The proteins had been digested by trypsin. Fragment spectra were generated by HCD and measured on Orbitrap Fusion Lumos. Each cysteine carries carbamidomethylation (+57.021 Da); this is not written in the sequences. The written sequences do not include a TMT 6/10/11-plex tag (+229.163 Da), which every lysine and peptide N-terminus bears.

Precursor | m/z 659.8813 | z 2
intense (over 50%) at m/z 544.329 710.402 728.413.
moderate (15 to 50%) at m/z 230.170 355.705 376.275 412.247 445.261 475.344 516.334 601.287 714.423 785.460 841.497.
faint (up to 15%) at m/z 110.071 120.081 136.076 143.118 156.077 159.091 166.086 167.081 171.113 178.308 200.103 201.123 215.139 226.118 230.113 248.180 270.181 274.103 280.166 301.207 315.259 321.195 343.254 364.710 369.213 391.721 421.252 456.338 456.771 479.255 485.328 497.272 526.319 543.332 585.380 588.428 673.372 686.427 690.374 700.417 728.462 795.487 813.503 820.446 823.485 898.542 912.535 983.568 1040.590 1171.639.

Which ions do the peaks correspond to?
120.081 [imm F], 143.118 [int(GL-CO)], 166.086 [y1], 171.113 [int(GL)], 200.103 [int(AAG)], 201.123 [int(SL)], 230.170 [intact tag], 301.207 [b1], 369.213 [int(PSLA)], 445.261 [b3], 497.272 [int(PSLAAG)], 516.334 [a4], 526.319 [b4-H2O], 544.329 [b4], 700.417 [a6], 710.402 [b6-H2O], 728.413 [b6], 813.503 [a7], 823.485 [b7-H2O], 841.497 [b7], 912.535 [b8], 983.568 [b9], 1040.590 [b10]

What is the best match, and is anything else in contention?
AGSVPSLAAGLF
Assignment confidence: 99%

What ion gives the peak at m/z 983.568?
m/z 983.568 is identified as b9, representing the first 9 residues (AGSVPSLAA), charge 1+.

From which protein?
Transmembrane protein 14C (Tmem14c, Q9CQN6), residues 33 to 44.

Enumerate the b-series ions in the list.
b1, b3, b4, b6, b7, b8, b9 and b10.